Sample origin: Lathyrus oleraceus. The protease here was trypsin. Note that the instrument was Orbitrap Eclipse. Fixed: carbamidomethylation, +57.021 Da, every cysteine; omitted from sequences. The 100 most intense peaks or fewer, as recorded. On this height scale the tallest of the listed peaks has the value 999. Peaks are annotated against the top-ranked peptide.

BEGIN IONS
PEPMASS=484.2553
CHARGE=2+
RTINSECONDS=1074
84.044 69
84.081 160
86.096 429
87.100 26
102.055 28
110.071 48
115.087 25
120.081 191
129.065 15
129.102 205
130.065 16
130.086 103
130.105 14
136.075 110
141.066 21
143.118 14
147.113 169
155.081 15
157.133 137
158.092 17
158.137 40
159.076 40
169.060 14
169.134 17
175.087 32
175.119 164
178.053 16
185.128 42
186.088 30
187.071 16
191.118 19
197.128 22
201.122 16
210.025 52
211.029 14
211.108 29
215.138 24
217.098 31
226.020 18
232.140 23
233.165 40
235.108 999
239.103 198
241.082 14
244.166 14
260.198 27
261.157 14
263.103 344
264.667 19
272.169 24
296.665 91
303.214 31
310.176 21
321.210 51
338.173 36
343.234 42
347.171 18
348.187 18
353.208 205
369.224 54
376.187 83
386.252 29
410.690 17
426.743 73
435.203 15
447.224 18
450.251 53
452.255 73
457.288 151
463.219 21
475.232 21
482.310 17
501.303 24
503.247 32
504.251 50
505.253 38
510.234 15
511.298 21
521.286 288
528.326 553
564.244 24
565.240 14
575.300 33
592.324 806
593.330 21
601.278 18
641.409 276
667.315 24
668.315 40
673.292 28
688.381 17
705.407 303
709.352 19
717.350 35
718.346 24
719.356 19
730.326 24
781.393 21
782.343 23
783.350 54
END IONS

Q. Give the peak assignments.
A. y1 +R = 175.119; y2 +K = 303.214; y3 +M[Oxidation] = 450.251; y4 +A = 521.286; y5 +A = 592.324; y5++ = 296.665; y6 +I = 705.407; y6++ = 353.208; y7++ +F = 426.743; b2 +DF = 263.103; b3 +I = 376.187; b4 +A = 447.224; y1-NH3 = 158.092; y3-CH4SO = 386.252; y4-CH4SO = 457.288; y5-CH4SO = 528.326; y5-NH3 = 575.300; y5-CH4SO++ = 264.667; y6-CH4SO = 641.409; y6-NH3 = 688.381; y6-CH4SO++ = 321.210; a2 = 235.108; parent-CH4SO++ = 452.255; internal IA-CO = 157.133; internal IA = 185.128; Imm-K-NH3 = 84.081; Imm-L/I = 86.096; Imm-F = 120.081; Imm-L/I M+1 = 87.100; internal IA-CO M+1 = 158.137; y5 M+1 = 593.330

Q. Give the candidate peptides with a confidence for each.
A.
#1 DFIAAM[Oxidation]KR (confidence 99%)

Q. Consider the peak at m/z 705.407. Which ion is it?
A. Assignment for m/z 705.407: y6, i.e. the last 6 residues (IAAMKR), charge 1+.

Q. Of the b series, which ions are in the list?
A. b2, b3 and b4.

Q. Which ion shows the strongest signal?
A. m/z: 235.108 | Ion: a2 | Description: the first 2 residues (DF), charge 1+, minus CO

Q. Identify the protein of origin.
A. Large ribosomal subunit protein uL4c (KIW84_046333, A0A9D4XMU7, Pisum sativum), residues 192 to 199.